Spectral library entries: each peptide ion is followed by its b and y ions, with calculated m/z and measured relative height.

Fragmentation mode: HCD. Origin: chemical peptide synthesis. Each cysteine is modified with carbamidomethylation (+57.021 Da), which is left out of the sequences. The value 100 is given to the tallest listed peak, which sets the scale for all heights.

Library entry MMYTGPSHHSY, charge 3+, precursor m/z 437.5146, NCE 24
182.081:3 [y1+]
263.088:14 [b2+]
269.113:5 [y2+]
272.119:1 [y4++]
364.162:5 [y6++]
392.672:13 [y7++]
406.172:3 [y3+]
426.152:2 [b3+]
443.196:25 [y8++]
453.186:1 [b8++]
521.715:1 [b9++]
524.728:100 [y9++]
527.199:1 [b4+]
543.231:2 [y4+]
565.231:1 [b10++]
584.221:1 [b5+]
590.248:82 [y10++]
630.263:3 [y5+]
727.316:6 [y6+]
784.337:16 [y7+]
885.385:11 [y8+]
1048.448:1 [y9+]

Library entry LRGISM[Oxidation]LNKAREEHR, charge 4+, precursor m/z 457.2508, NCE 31
156.593:1 [y2++]
175.119:34 [y1+]
220.653:1 [b4++]
264.169:5 [b5++]
270.192:3 [b2+]
309.170:1 [y7+++]
312.178:20 [y2+]
327.214:5 [b3+]
337.686:6 [b6++]
347.185:7 [y8+++]
363.686:2 [y5++]
384.879:8 [y9+++]
399.204:25 [y6++]
419.580:1 [b11+++]
433.891:4 [y10+++]
440.298:21 [b4+]
462.594:1 [b12+++]
462.902:8 [y11+++]
463.252:55 [y7++]
500.596:1 [y12+++]
505.608:4 [b13+++]
515.297:2 [b9++]
519.604:3 [y13+++]
520.273:100 [y8++]
527.330:23 [b5+]
551.295:7 [b14+++]
570.263:2 [y4+]
571.637:1 [y14+++]
576.815:47 [y9++]
650.333:4 [y10++]
674.365:14 [b6+]
693.849:3 [y11++]
757.909:1 [b13++]
787.449:2 [b7+]
901.492:1 [b8+]

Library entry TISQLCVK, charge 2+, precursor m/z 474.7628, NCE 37
147.113:15 [y1+]
215.139:25 [b2+]
246.181:21 [y2+]
302.171:1 [b3+]
406.212:60 [y3+]
519.296:44 [y4+]
647.354:7 [y5+]
734.387:100 [y6+]
847.471:3 [y7+]

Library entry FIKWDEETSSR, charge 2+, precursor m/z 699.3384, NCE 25
175.119:1 [y1+]
261.160:11 [b2+]
349.183:1 [y3+]
389.255:7 [b3+]
450.231:3 [y4+]
569.262:100 [y9++]
575.334:10 [b4+]
579.273:4 [y5+]
625.804:10 [y10++]
708.316:11 [y6+]
819.404:1 [b6+]
823.343:30 [y7+]
948.446:1 [b7+]
1009.422:61 [y8+]
1137.517:23 [y9+]

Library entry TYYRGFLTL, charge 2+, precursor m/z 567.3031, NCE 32
132.102:33 [y1+]
233.150:71 [y2+]
265.118:13 [b2+]
451.232:3 [b7++]
501.756:6 [b8++]
584.283:9 [b4+]
641.304:4 [b5+]
706.425:6 [y6+]
788.373:57 [b6+]
869.488:78 [y7+]
901.457:100 [b7+]
1002.504:24 [b8+]
1032.551:8 [y8+]

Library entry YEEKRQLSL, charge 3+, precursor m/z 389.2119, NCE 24
132.102:61 [y1+]
219.134:25 [y2+]
293.113:17 [b2+]
437.261:41 [y7++]
474.251:8 [b7++]
501.783:100 [y8++]
517.767:47 [b8++]